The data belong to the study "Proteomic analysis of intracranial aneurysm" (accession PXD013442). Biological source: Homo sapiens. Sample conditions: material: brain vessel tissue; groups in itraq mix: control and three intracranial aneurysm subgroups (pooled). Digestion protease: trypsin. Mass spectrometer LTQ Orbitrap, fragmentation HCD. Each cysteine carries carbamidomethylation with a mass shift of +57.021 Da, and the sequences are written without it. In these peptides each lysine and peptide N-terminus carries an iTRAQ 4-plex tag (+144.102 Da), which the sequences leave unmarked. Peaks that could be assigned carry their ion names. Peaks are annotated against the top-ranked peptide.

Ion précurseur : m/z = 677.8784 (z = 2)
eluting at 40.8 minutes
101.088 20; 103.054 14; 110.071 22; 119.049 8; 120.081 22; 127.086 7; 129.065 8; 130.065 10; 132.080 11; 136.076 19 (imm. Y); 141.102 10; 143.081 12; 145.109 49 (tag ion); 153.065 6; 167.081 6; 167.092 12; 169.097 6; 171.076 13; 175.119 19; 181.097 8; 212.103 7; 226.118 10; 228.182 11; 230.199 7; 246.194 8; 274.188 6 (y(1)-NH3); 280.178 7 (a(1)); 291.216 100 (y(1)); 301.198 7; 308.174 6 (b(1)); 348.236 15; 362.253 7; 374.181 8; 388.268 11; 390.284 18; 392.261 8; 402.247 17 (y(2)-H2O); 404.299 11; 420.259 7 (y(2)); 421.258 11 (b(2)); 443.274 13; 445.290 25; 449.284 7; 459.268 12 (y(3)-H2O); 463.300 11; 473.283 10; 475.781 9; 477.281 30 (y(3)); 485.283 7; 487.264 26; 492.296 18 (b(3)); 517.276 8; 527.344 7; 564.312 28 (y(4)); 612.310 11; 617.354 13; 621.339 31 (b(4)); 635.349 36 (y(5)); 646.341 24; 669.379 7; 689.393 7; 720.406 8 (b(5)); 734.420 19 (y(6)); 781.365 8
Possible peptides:
1. YLAEVASGEK (confidence 0.99)
PTMs: only the fixed ones | Chemical formula: C55[13C]6H99N13[15N]2O19 | Monoisotopic mass: 1353.7384 Da | Mass error: +2.9 ppm | Intensity explained: 43% | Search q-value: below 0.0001 | Protein match: 14-3-3 protein eta (YWHAH, Q04917) | Species: Homo sapiens | Neutral mass: 1353.742 Da